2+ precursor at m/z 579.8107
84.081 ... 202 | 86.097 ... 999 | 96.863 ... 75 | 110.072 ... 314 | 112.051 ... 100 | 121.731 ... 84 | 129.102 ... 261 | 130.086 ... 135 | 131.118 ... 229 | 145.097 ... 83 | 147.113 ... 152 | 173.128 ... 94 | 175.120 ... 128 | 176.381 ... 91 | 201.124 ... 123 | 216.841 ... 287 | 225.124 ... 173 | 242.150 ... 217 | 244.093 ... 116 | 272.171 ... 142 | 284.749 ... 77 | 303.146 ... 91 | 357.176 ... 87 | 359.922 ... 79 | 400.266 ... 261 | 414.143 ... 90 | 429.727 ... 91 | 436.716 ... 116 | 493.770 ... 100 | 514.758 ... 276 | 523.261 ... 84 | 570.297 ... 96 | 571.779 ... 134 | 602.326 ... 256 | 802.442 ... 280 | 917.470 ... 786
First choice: IQDSLSDKPR
Conf.: near certain
Modifications: none
Error: +2.4 ppm
Matched intensity: 60%
Bonds covered: 6 of 9
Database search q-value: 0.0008
Protein match: Serum paraoxonase/lactonase 3 (Pon3, Q62087)
Species: Mus musculus
Labelled peaks:
84.081	imm. K-NH3
86.097	imm. L/I
173.128	int SL-CO
175.120	y1
201.124	int SL
225.124	b2-NH3
242.150	b2
244.093	int QD
272.171	y2
357.176	b3
400.266	y3
514.758	y9-NH3++
602.326	y5
802.442	y7
917.470	y8

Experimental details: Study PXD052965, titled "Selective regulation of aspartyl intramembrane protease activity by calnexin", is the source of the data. Taxon: Mus musculus. Recorded for this sample: material: testis; treatment: immunoprecipitation with anti-SPPL2c beads; extract: 0.5% DDM lysate, on-bead tryptic digest. Proteins were digested with trypsin. Instrument for these spectra: Q Exactive HF.